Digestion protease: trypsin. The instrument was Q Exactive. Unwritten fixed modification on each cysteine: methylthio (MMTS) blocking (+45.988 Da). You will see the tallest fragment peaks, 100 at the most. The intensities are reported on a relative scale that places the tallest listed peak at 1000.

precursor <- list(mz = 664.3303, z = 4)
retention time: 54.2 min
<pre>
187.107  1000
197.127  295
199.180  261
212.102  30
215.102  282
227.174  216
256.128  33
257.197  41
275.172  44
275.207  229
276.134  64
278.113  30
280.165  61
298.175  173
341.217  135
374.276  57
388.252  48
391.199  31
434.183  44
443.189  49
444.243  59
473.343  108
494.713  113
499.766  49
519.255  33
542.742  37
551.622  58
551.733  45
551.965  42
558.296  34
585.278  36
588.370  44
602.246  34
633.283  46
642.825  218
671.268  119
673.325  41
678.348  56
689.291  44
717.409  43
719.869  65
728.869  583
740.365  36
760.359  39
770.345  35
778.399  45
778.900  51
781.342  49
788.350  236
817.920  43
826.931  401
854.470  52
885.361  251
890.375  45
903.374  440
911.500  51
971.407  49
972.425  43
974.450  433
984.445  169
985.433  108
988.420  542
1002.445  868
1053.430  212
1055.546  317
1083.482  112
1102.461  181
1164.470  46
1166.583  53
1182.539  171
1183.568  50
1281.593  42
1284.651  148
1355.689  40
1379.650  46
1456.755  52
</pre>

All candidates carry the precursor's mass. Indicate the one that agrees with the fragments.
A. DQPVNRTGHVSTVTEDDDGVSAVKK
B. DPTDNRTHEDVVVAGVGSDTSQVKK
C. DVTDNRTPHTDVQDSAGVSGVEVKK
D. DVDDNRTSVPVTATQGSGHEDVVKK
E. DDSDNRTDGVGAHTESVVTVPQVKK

D, DVDDNRTSVPVTATQGSGHEDVVKK. A count of matched b and y ions gives 2 for A, 3 for B, 4 for C, 20 for D and 3 for E.

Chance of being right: 0.99
Identified fragments: y2 (275.207), y3 (374.276), y4 (473.343), y5 (588.370), y6 (717.409), y7 (854.470), y8 (911.500), y9(2+) (499.766), y10 (1055.546), y12 (1284.651), y12(2+) (642.825), y13 (1355.689), y13(2+) (678.348), y14(2+) (728.869), y15(2+) (778.399), y16(2+) (826.931), y16(3+) (551.622), b2 (215.102), b8 (903.374), b9 (1002.445), y2-18 (257.197), y11-17 (1166.583), y14-18(2+) (719.869), y16-18(2+) (817.920), b8-18 (885.361), b8-18(2+) (443.189), b9-18 (984.445), b12-18 (1281.593), a2 (187.107), a9 (974.450), int VP (197.127), int PVT-18 (280.165), int PVT (298.175), y15(2+)+i (778.900)